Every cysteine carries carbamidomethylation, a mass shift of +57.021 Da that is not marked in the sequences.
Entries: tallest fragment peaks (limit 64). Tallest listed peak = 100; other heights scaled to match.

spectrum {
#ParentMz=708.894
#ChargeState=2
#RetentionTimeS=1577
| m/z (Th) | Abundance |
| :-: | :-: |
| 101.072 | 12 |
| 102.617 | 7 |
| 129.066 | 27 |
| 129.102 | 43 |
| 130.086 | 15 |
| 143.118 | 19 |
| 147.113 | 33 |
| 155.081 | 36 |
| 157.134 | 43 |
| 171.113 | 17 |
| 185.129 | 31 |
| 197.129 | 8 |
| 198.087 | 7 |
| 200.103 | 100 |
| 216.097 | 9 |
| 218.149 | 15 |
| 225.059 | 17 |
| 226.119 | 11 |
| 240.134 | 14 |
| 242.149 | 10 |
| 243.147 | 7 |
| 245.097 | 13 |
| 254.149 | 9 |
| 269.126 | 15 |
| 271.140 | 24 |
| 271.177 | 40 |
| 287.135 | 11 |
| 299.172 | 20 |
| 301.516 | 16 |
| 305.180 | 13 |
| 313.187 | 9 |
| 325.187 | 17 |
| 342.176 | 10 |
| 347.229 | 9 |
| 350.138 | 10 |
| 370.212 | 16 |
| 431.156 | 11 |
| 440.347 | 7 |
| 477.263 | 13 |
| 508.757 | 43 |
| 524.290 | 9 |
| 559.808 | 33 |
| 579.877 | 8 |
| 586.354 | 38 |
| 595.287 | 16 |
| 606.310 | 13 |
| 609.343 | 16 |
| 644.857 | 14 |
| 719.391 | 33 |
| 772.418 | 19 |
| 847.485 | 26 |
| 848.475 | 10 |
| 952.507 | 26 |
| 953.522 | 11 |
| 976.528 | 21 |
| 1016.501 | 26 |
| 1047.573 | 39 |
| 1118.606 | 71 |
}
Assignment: GAAVAAEKLETASAK
Confidence: 90%
Runners-up: none close
Mods: none | Formula: C60H105N17O22 | Share of listed intensity explained: 56% | Cleavages seen: 12 of 14 | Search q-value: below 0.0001 | Taxon: Streptomyces peucetius | Stretches of unproven order: G1-A2, T11-A12
Identified fragments: 200.103 is b3; 1118.606 is y11; 129.102 is y1-H2O; 271.177 is a4; 1047.573 is y10; 147.113 is y1; 719.391 is y7; 559.808 is y11²⁺; 129.066 is b2; 847.485 is y8; 976.528 is y9; 299.172 is b4; 143.118 is int(AV-CO); 171.113 is int(AV); 609.343 is y12²⁺; 370.212 is b5; 130.086 is y1-NH3; 218.149 is y2; 644.857 is y13²⁺; 606.310 is y6; 477.263 is y5; 305.180 is y3; 101.072 is a2; 242.149 is int(AAV); 313.187 is int(AAVA); 524.290 is y10²⁺

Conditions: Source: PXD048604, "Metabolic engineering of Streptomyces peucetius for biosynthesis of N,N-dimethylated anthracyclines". Species sampled: Streptomyces peucetius subsp. caesius. The digestion used trypsin. Instrument: Q Exactive HF, HCD.